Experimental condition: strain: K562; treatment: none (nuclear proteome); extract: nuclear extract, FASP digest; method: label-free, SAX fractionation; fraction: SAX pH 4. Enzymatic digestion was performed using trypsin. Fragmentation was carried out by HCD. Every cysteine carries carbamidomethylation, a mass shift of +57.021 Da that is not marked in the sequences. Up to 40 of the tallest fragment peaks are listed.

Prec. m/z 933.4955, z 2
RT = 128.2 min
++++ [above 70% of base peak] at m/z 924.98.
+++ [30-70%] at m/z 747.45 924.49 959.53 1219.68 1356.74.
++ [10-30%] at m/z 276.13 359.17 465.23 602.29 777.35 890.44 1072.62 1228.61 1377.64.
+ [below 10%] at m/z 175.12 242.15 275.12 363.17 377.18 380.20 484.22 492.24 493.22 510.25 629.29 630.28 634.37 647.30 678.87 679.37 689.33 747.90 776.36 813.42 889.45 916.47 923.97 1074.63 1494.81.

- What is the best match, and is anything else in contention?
  QIMHHFIPDLLFAQR
Reliability: 0.99
Not ruled out: none close

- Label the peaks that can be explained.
  m/z 175.12: y1
m/z 242.15: b2
m/z 275.12: internal HH
m/z 492.24: b4-H2O
m/z 493.22: b4-NH3
m/z 510.25: b4
m/z 629.29: b5-H2O
m/z 630.28: b5-NH3
m/z 634.37: y5
m/z 647.30: b5
m/z 678.87: y11++
m/z 679.37: y11++ isotope
m/z 747.45: y6
m/z 776.36: b6-H2O
m/z 777.35: b6-NH3
m/z 889.45: b7-H2O
m/z 890.44: b7-NH3
m/z 924.49: precursor-H2O++
m/z 924.98: precursor-NH3++
m/z 959.53: y8
m/z 1072.62: y9
m/z 1219.68: y10
m/z 1356.74: y11